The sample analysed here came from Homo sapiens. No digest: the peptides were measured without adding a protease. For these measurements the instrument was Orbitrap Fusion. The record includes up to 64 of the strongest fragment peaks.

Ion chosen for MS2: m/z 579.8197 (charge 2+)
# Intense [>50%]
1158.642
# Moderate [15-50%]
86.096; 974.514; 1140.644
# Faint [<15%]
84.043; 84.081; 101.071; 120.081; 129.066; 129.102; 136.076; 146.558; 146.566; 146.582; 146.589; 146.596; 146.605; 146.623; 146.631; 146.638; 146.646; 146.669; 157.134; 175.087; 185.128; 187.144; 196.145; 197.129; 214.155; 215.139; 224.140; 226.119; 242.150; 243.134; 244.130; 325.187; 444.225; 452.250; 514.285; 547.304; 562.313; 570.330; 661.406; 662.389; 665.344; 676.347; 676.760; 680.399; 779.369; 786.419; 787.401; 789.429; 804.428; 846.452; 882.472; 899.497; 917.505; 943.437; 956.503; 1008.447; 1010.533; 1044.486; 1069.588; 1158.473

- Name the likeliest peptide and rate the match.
  ALGAGIERMGLA [very high, 99%]

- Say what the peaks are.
  84.043 imm. E-H2O, 86.096 imm. L/I, 157.134 a2, 185.128 b2, 214.155 a3, 224.140 b3-H2O, 242.150 b3, 547.304 y5, 676.347 y6, 789.429 y7, 846.452 y8, 956.503 b10, 974.514 y10, 1069.588 b11, 1158.642 precursor

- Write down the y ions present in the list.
  y5, y6, y7, y8 and y10.